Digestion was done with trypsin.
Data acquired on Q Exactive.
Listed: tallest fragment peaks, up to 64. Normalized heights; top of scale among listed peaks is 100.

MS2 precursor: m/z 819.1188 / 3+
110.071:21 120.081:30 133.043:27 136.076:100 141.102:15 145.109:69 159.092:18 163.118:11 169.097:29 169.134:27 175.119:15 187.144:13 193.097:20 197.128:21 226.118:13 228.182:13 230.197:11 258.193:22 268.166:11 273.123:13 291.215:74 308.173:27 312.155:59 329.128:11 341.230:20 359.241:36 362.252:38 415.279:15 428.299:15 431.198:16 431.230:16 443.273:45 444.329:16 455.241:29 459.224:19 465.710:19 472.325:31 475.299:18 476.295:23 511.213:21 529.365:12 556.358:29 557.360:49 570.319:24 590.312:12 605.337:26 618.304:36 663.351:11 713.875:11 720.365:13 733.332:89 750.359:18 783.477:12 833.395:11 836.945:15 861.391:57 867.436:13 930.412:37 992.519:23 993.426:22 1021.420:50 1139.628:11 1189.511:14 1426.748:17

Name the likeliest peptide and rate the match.
* [iTRAQ4plex]-ITLPVDFVTADK[iTRAQ4plex]FDENAK[iTRAQ4plex] (prob. 99%)

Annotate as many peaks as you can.
120.081 Imm-F, 145.109 whole tag, 230.197 a1, 258.193 b1, 291.215 y1, 312.155 int PVD, 341.230 b2-H2O, 359.241 b2, 362.252 y2, 444.329 a3, 459.224 int PVDF, 472.325 b3, 476.295 y3, 570.319 y7^2, 605.337 y4, 663.351 y9^2, 713.875 y10^2, 720.365 y5, 783.477 b6, 836.945 y12^2, 867.436 y6, 992.519 y15^2, 1139.628 y7, 1426.748 y10

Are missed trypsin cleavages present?
1 (after K12).